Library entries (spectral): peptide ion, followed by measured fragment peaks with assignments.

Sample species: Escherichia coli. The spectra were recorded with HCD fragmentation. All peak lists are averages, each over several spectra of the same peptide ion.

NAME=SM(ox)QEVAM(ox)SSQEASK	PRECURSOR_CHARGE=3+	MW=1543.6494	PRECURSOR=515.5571
(129.102,1.000) = y1-H2O;
(736.345,0.858) = y7;
(471.294,0.856);
(244.166,0.565);
(201.123,0.409);
(110.071,0.398);
(235.075,0.381) = b2;
(662.286,0.355) = b6;
(492.179,0.345) = b4;
(173.128,0.322);
(147.113,0.318) = y1;
(175.118,0.292);
(707.855,0.280);
(591.246,0.164) = b5;
(154.050,0.163);
(304.162,0.157);
(883.393,0.151) = y8;
(649.315,0.148) = y6;
(258.108,0.146);
(234.145,0.146) = y2;
(130.086,0.142) = y1-NH3;
(155.081,0.141);
(506.270,0.139);
(305.181,0.136) = y3;
(562.288,0.133) = y5;
(707.358,0.126);
(363.133,0.124) = b3;
(359.672,0.122) = y7-H2O 2+;
(183.112,0.118);
(282.129,0.114);
(728.869,0.109);
(187.143,0.106);
(138.054,0.105);
(175.090,0.103);
(819.379,0.103) = y8-CH4SO;
(129.066,0.102);
(675.674,0.100);
(589.301,0.100);
(647.653,0.099);
(357.176,0.097) = internal-QEV;
(112.087,0.095);
(152.057,0.094);
(598.291,0.094) = b6-CH4SO;
(407.714,0.092);
(718.336,0.087) = y7-H2O;
(1121.511,0.087);
(405.164,0.086);
(545.257,0.086) = y5-NH3;
(650.819,0.083);
(136.039,0.081);
(390.178,0.077);
(388.255,0.073);
(783.724,0.071);
(507.257,0.071);
(574.216,0.069) = b5-NH3;
(623.307,0.069);
(176.959,0.067);
(131.700,0.063)
Est. probability: 0.99

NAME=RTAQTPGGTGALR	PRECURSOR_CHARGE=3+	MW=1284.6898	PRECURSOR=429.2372
(359.028,1.000);
(98.984,0.384);
(145.097,0.281);
(208.953,0.211);
(341.017,0.198);
(101.071,0.197) = Q immonium;
(631.352,0.190) = y7;
(175.119,0.179) = y1;
(301.781,0.166);
(457.251,0.158) = b4;
(124.498,0.157);
(728.404,0.152) = y8;
(110.072,0.149);
(149.045,0.143);
(124.524,0.143);
(124.508,0.141);
(167.055,0.134);
(124.516,0.129);
(124.492,0.119);
(173.092,0.113);
(124.486,0.112);
(558.299,0.105) = b5;
(124.534,0.104);
(442.756,0.103);
(124.552,0.096);
(124.475,0.096);
(124.542,0.096);
(530.304,0.089) = a5;
(124.458,0.086);
(124.481,0.085);
(124.504,0.082);
(329.193,0.073) = b3;
(155.081,0.065);
(416.261,0.064) = y4;
(129.102,0.063);
(120.081,0.062);
(574.330,0.058) = y6;
(212.103,0.052);
(514.272,0.043);
(127.087,0.041);
(346.219,0.040);
(185.092,0.039);
(540.289,0.035) = b5-H2O;
(225.042,0.033);
(613.341,0.033) = y7-H2O;
(318.922,0.033);
(493.280,0.032);
(131.081,0.032);
(184.108,0.031);
(557.309,0.031) = y6-NH3;
(548.797,0.030);
(364.706,0.029) = y8 2+;
(710.393,0.029) = y8-H2O;
(102.055,0.028);
(136.076,0.026);
(517.308,0.025) = y5;
(200.103,0.023);
(213.087,0.022);
(112.087,0.022) = R-NH3 immonium;
(147.113,0.022);
(140.070,0.020);
(342.997,0.019);
(202.118,0.018);
(167.081,0.018);
(129.066,0.018);
(91.058,0.018);
(130.086,0.017);
(324.987,0.015)
Est. probability: 0.99